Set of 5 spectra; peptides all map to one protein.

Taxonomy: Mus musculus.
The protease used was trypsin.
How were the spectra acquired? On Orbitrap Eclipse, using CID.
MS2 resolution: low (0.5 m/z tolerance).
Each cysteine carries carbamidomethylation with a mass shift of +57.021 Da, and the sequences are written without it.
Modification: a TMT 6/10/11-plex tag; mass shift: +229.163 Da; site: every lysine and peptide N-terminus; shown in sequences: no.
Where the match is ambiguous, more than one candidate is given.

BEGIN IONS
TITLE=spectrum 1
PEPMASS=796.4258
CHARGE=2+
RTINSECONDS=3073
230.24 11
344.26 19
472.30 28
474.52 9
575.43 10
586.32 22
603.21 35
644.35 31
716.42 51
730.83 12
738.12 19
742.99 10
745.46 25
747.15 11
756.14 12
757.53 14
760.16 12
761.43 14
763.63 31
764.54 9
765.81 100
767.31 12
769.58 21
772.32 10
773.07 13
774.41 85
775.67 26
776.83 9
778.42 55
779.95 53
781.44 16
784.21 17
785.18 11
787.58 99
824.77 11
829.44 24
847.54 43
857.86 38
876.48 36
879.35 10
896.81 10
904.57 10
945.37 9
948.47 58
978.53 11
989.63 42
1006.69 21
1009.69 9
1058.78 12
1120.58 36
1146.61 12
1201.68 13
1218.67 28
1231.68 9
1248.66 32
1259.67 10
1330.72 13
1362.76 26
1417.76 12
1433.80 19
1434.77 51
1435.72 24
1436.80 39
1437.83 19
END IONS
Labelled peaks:
644.35 → y6
745.46 → y7
876.48 → y8
989.63 → y9
1120.58 → y10
1248.66 → y11
344.26 → b1
472.30 → b2
603.21 → b3
716.42 → b4
847.54 → b5
948.47 → b6
1146.61 → b8
1259.67 → b9
1330.72 → b10
1417.76 → b11
586.32 → b3-NH3
829.44 → b5-H2O
575.43 → a3
1231.68 → y11-NH3 or a9
787.58 → precursor-H2O^2
Interpretation: NQMLMTPTLASR - 0.99

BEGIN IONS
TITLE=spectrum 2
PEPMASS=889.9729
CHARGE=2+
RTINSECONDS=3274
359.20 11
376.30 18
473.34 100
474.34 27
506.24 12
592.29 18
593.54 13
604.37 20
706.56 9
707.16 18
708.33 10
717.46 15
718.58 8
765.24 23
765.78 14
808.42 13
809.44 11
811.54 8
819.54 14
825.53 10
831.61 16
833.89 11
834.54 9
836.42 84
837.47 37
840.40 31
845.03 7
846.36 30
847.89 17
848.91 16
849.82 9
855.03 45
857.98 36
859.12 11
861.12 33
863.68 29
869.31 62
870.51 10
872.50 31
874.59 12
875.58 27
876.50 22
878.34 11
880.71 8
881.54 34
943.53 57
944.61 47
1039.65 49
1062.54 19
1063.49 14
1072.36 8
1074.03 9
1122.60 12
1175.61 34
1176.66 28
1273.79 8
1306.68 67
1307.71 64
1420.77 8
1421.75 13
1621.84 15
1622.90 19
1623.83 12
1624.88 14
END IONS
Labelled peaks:
376.30 → y1
473.34 → y2
604.37 → y3
717.46 → y4
943.53 → y6
1273.79 → y9
1420.77 → y10
359.20 → b1
506.24 → b2
836.42 → b5
1062.54 → b7
1175.61 → b8
1306.68 → b9
808.42 → a5
474.34 → y2 iso1
718.58 → y4 iso1
837.47 → b5 iso1
1063.49 → b7 iso1
1176.66 → b8 iso1
1307.71 → b9 iso1
Interpretation: EFSNEPELMPK - 0.99

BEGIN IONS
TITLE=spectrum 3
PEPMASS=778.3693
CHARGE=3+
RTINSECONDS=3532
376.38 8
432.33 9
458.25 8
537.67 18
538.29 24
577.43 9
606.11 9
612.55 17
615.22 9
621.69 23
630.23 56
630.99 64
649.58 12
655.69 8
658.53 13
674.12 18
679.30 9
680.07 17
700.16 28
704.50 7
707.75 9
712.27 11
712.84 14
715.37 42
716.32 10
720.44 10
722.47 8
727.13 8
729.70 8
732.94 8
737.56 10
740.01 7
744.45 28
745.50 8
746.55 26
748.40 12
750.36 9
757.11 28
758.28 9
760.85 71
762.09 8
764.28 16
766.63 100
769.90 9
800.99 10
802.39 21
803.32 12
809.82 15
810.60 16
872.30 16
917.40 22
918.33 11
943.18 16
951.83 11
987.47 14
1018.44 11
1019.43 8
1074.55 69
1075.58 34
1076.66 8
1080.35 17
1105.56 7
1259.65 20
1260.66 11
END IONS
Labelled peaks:
432.33 → y3
715.37 → y5
802.39 → y6
917.40 → y7
1018.44 → y8
1105.56 → y9
1259.65 → y11
630.23 → y11^2
674.12 → y12^2
744.45 → b5
987.47 → b7
1074.55 → b8
658.53 → b11^2
766.63 → b13^2
809.82 → b14^2
1080.35 → b18^2
722.47 → y13-H2O^2
577.43 → b9-H2O^2
800.99 → b14-H2O^2
716.32 → y5 iso1
745.50 → b5 iso1
803.32 → y6 iso1
918.33 → y7 iso1
1019.43 → y8 iso1
1075.58 → b8 iso1
1260.66 → y11 iso1
Interpretation: ASWGLQDSPGSTDSPWQER - 0.99

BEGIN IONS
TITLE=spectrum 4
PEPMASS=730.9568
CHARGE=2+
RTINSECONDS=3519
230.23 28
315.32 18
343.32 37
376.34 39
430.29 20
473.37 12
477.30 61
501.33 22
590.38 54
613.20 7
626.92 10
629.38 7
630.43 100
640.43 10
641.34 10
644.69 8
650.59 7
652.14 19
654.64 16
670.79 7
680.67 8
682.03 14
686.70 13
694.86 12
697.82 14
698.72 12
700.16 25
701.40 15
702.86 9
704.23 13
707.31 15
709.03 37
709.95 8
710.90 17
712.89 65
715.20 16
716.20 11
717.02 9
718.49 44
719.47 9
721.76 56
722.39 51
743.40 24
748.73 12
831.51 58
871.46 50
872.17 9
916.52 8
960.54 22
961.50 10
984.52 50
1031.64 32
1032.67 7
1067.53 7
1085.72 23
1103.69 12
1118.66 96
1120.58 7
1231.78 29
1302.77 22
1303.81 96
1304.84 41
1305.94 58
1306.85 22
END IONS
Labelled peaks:
376.34 → y1
477.30 → y2
590.38 → y3
718.49 → y4
831.51 → y5
960.54 → y6
1031.64 → y7
1118.66 → y8
343.32 → b1
430.29 → b2
501.33 → b3
630.43 → b4
743.40 → b5
871.46 → b6
984.52 → b7
1085.72 → b8
1067.53 → b8-H2O
315.32 → a1
473.37 → a3
721.76 → precursor-H2O^2
719.47 → y4 iso1
961.50 → y6 iso1
1032.67 → y7 iso1
Interpretation: LSAELQLTK - 0.99

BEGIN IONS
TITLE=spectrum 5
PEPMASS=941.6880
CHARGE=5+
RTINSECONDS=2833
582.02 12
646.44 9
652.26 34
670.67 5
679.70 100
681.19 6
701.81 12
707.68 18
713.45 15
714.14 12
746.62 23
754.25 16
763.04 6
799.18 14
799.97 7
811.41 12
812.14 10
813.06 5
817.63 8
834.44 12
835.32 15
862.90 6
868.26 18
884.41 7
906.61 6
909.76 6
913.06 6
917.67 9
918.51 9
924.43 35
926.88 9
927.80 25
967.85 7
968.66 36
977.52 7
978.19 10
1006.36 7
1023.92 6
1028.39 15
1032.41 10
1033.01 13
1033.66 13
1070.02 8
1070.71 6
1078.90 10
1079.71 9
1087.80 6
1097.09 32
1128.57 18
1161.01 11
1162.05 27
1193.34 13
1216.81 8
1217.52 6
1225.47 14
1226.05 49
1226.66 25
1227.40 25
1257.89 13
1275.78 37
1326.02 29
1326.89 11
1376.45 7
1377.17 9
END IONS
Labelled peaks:
968.66 → y8
582.02 → y10^2
1161.01 → y20^2
1226.05 → y21^2
817.63 → y21^3
1326.02 → y23^2
884.41 → y23^3
1376.45 → y24^2
679.70 → b9^2
799.18 → b12^2
834.44 → b13^2
977.52 → b16^2
1028.39 → b17^2
811.41 → y14^2 or y21-H2O^3
Interpretation: IAISTPTSKPAAAGQTTTVEEQEAELDQTDGHREPPQSVR - 0.99

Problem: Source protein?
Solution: Inner centromere protein (Incenp, Q9WU62).

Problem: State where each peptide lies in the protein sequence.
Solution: EFSNEPELMPK (48-58), LSAELQLTK (165-173), ASWGLQDSPGSTDSPWQER (238-256), IAISTPTSKPAAAGQTTTVEEQEAELDQTDGHREPPQSVR (384-423), NQMLMTPTLASR (476-487).

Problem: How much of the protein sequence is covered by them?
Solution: 10% of the protein: 91 of 880 residues.